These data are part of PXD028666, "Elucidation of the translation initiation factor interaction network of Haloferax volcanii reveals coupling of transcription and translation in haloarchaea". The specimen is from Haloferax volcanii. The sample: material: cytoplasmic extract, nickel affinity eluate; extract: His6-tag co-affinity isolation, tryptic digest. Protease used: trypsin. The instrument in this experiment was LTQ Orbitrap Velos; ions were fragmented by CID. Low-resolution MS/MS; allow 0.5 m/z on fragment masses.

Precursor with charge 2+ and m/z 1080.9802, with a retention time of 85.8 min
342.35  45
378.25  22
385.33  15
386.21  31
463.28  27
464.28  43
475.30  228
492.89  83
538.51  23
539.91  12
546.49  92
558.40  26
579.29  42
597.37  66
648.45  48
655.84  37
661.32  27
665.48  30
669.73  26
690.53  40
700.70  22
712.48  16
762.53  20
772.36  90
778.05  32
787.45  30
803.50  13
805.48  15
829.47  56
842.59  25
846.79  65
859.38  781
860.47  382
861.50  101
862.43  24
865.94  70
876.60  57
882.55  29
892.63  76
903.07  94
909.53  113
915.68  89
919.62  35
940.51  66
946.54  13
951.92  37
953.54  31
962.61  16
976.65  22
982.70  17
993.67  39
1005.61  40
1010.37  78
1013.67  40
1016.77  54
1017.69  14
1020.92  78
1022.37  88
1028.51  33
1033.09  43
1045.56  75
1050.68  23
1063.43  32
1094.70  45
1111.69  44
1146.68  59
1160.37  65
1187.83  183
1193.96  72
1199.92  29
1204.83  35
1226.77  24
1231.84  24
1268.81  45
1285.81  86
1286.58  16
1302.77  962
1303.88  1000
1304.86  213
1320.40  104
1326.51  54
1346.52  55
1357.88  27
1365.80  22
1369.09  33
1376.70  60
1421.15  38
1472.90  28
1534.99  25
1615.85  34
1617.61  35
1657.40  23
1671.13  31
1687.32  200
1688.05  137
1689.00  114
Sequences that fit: {"AKLFDDDGNLGGVPTDAPDDE": "99%"}
Modified residues: none | Chemical formula: C91H137N23O38 | Mass error: -1.7 ppm | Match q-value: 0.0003 | Neutral mass: 2159.946 Da
Identified fragments: 378.25 y3, 475.30 y4, 546.49 y5, 558.40 b5-NH3, 661.32 y6, 690.53 b6, 762.53 y7, 787.45 b7-H2O, 805.48 b7, 859.38 y8, 860.47 y8 iso1, 940.51 y9-H2O, 976.65 b9, 1146.68 b11, 1285.81 b13-NH3, 1302.77 b13, 1472.90 a15, 1615.85 b16